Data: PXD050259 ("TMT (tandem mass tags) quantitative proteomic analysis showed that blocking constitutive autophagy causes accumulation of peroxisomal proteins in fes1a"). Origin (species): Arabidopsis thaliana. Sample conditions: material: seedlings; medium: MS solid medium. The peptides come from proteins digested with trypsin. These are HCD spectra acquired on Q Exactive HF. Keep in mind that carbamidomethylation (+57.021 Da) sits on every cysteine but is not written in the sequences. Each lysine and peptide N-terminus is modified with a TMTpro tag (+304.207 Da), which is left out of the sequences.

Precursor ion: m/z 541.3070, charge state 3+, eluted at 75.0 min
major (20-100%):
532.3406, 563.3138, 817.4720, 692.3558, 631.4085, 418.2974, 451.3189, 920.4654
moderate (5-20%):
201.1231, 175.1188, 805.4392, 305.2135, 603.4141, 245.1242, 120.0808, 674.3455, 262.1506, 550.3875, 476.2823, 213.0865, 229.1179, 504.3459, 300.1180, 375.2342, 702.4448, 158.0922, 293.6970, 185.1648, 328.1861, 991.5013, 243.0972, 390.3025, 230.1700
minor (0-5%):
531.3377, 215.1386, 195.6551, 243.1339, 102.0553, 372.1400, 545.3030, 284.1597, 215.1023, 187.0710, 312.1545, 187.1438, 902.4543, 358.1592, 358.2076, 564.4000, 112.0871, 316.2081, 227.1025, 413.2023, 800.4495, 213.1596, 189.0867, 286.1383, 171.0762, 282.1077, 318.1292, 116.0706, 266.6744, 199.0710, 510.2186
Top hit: LNVADIESTISR (prob. 99%)
Modified residues: only the fixed ones
Formula: C63[13C]7H121N17[15N]2O24
Theoretical neutral mass: 1620.9007 Da
Error: -1.0 ppm
Share of listed intensity explained: 80%
Backbone bonds with an ion: 11 of 11
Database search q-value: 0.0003
Organism: Arabidopsis thaliana
Order not fixed by the main ion series: none
Fragment annotation:
* 102.0553 = imm(E)
* 112.0871 = imm(R-NH3)
* 158.0922 = y1-NH3
* 171.0762 = internal ST-H2O
* 175.1188 = y1
* 187.0710 = internal AD
* 187.1438 = internal TI-CO
* 189.0867 = internal ST
* 201.1231 = internal IS
* 215.1386 = internal TI
* 229.1179 = internal DI
* 243.1339 = internal IE
* 245.1242 = y2-NH3
* 262.1506 = y2
* 286.1383 = internal VAD
* 300.1180 = internal EST-H2O
* 305.2135 = tag ion
* 318.1292 = internal EST
* 358.1592 = internal DIE
* 358.2076 = y3-NH3
* 375.2342 = y3
* 390.3025 = a1
* 418.2974 = b1
* 476.2823 = y4
* 504.3459 = a2
* 532.3406 = b2
* 545.3030 = y5-H2O
* 563.3138 = y5
* 603.4141 = a3
* 631.4085 = b3
* 674.3455 = y6-H2O
* 692.3558 = y6
* 702.4448 = b4
* 800.4495 = b5-NH3
* 805.4392 = y7
* 817.4720 = b5
* 902.4543 = y8-H2O
* 920.4654 = y8
* 991.5013 = y9